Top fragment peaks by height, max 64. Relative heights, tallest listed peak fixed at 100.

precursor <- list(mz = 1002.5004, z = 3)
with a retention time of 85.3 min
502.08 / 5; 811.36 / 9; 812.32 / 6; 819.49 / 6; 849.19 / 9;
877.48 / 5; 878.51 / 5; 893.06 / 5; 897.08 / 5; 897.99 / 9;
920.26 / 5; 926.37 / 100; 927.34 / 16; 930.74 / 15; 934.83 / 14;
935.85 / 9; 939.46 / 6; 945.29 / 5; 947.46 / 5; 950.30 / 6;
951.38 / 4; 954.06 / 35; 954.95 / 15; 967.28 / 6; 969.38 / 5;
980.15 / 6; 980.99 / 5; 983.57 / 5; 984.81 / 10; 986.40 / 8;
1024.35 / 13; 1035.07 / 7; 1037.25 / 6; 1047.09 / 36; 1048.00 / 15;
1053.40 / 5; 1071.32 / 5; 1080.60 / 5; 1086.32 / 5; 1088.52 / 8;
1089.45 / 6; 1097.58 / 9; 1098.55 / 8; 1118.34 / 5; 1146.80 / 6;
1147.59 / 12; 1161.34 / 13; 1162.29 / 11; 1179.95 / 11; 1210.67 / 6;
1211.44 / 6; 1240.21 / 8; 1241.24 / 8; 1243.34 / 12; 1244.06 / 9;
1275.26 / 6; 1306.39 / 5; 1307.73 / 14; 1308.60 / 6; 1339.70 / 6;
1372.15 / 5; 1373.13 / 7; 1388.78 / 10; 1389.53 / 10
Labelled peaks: 986.40 is y(16)++ | 1147.59 is b(11) | 1047.09 is b(19)++ | 1097.58 is b(20)++
Match: YLARIATTSGLYGTNLMEHTEIDHWL
Certainty: 0.45
Runners-up: other [0.55]

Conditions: Digestion of the proteins employed trypsin. Note that fragmentation was by CID. Expect fragment mass errors of up to 0.5 m/z.